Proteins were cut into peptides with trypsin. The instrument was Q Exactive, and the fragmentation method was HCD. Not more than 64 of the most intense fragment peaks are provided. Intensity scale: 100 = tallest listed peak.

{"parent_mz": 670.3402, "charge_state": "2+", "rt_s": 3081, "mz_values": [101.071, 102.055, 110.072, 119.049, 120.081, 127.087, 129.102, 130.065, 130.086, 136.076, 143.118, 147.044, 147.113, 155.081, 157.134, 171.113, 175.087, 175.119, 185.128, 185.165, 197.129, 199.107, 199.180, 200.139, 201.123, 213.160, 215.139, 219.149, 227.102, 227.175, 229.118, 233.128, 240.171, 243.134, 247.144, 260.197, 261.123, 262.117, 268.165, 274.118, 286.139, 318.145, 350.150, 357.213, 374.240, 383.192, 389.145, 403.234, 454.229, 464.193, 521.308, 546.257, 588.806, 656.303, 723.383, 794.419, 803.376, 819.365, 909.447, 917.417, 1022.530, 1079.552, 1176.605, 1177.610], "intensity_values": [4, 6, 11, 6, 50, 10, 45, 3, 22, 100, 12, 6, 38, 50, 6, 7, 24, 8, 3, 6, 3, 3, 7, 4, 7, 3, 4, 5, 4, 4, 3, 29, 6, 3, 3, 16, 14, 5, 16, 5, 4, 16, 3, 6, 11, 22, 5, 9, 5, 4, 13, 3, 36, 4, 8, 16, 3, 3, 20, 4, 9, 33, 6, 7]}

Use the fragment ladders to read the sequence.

The neutral mass is 1338.666 Da for the 2+ precursor at m/z 670.3402.

The y-ion series, read from the C-terminus, with a start of 19.018 (water plus a proton):
y1 147.113: +128.095 = K
y2 260.197: +113.084 = L/I
y3 374.240: +114.043 = N
y4 521.308: +147.068 = F
y? 723.383: +202.075 = possibly A + M, or D + S
y? 794.419: +71.036 = A
y? 909.447: +115.028 = D
y? 1022.530: +113.083 = L/I
y? 1079.552: +57.022 = G
y? 1176.605: +97.053 = P
Last y -> MH+ (whole peptide): 163.07 = Y

In the b series, reading runs from the N-terminus and begins at a proton (1.007):
b2 261.123: +260.116 = possibly L/I + M(+15.99), or P + Y
b3 318.145: +57.022 = G
b5 546.257: +228.112 = possibly D + L/I, or E + V, or M + P
b7 819.365: +273.108 = possibly C(+57.02) + L/I, or S + W

Reading, N- to C-terminus: YPGLDA[202.075]FNLK (unresolved stretches are given as masses). Mass does not tell L from I, so L stands for either.

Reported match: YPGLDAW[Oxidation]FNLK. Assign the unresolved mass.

W[Oxidation] accounts for the 202.075 gap (calc. 202.074).
Calculated mass 1338.661 Da; observed 1338.666 Da.

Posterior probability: 90%
Annotation: 147.11 y1, 260.20 y2, 374.24 y3, 521.31 y4, 723.38 y5, 794.42 y6, 909.45 y7, 1022.53 y8, 1079.55 y9, 1176.61 y10, 588.81 y10++, 261.12 b2, 318.15 b3, 546.26 b5, 819.37 b7, 129.10 y1-H2O, 130.09 y1-NH3, 357.21 y3-NH3, 233.13 a2, 127.09 int(PG-CO), 143.12 int(GL-CO), 155.08 int(PG), 171.11 int(GL), 201.12 int(LD-CO), 229.12 int(LD), 262.12 int(FN), 268.17 int(PGL), 274.12 int(AW[Oxidation]), 286.14 int(GLD), 350.15 int(W[Oxidation]F), 383.19 int(PGLD), 389.15 int(DAW[Oxidation]), 454.23 int(PGLDA), 464.19 int(W[Oxidation]FN), 656.30 int(PGLDAW[Oxidation]), 120.08 imm F, 136.08 imm Y, 1177.61 y10 isotope